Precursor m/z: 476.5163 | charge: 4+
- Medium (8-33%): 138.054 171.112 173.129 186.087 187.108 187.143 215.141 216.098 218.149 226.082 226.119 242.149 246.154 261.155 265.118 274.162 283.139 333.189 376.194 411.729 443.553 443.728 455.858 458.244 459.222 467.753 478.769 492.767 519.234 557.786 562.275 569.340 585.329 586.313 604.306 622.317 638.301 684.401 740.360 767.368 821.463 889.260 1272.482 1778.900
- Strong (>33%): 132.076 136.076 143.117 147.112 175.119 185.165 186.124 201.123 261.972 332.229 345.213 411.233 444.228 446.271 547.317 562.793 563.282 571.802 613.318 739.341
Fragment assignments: 147.112 is y1 | 332.229 is y3 | 446.271 is y4 | 547.317 is y5 | 274.162 is y5 2+ | 186.124 is b2 | 585.329 is b6 | 684.401 is b7 | 821.463 is b8 | 411.233 is b8 2+ | 492.767 is b9 2+ | 571.802 is b11 2+ | 622.317 is b12 2+ | 586.313 is b17 3+ | 562.793 is b11-H2O 2+ | 563.282 is b11-NH3 2+ | 613.318 is b12-H2O 2+ | 143.117 is int(AV-CO) | 171.112 is int(AV) | 186.087 is int(GQ) | 216.098 is int(TN) | 265.118 is int(YT) | 136.076 is imm Y
Assignment: KGQTAVVHYTGTLTNGKK
Est. probability: 99%
Alternatives: nothing close
Modifications: none; Elemental formula: C83H139N25O26; Bond coverage: 11 of 17; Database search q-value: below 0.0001; Precursor neutral mass: 1902.036 Da; Residues whose order the peaks leave open: K1-G2, Q3-V6, T10-G11, G16-K17

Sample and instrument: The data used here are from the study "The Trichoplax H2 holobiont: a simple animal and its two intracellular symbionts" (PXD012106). Sample species: Trichoplax sp. H2. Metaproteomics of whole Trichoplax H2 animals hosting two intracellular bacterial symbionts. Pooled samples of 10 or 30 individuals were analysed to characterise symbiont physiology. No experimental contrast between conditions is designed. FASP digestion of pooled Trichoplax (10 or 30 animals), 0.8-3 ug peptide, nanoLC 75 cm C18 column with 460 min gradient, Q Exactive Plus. Conditions of this sample: material: whole animals. Digestion of the proteins employed trypsin. The fragments were produced by HCD.